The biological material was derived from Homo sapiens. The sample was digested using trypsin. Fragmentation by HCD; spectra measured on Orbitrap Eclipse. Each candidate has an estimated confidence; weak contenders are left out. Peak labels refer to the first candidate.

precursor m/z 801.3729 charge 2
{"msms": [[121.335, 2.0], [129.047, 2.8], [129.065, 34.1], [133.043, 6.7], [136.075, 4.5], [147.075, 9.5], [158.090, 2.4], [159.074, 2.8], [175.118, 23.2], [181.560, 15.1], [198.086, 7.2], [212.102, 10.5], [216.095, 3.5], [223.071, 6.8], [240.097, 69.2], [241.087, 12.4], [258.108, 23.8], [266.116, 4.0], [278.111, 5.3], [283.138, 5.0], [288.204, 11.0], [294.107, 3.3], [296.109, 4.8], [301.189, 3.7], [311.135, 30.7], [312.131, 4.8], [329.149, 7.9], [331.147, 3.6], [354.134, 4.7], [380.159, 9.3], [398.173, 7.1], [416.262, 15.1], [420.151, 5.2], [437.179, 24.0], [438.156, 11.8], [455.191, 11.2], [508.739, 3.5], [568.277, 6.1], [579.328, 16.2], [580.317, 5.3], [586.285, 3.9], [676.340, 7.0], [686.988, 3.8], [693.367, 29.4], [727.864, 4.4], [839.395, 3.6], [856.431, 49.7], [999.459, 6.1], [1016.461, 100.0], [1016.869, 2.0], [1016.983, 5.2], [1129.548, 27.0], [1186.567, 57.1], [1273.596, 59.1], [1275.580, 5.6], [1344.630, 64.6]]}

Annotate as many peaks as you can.
175.118 y1
288.204 y2
416.262 y3
579.328 y4
693.367 y5
856.431 y6
1016.461 y7
508.739 y7^2
1129.548 y8
1186.567 y9
1273.596 y10
1344.630 y11
258.108 b2
329.149 b3
586.285 b6
158.090 y1-NH3
676.340 y5-NH3
839.395 y6-NH3
240.097 b2-H2O
311.135 b3-H2O
398.173 b4-H2O
455.191 b5-H2O
568.277 b6-H2O
133.043 Imm-C(cam)
136.075 Imm-Y

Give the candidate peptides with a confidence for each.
{"EQASGLC[+57.0215]YNYQIR": "confident, 99%"}

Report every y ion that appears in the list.
y1, y2, y3, y4, y5, y6, y7, y8, y9, y10 and y11.

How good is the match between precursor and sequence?
The error is +0.5 ppm relative to the theoretical m/z of 801.3725.

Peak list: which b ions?
b2, b3 and b6.

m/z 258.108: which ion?
The annotation at m/z 258.108 is b2, which stands for the first 2 residues (EQ), charge 1+.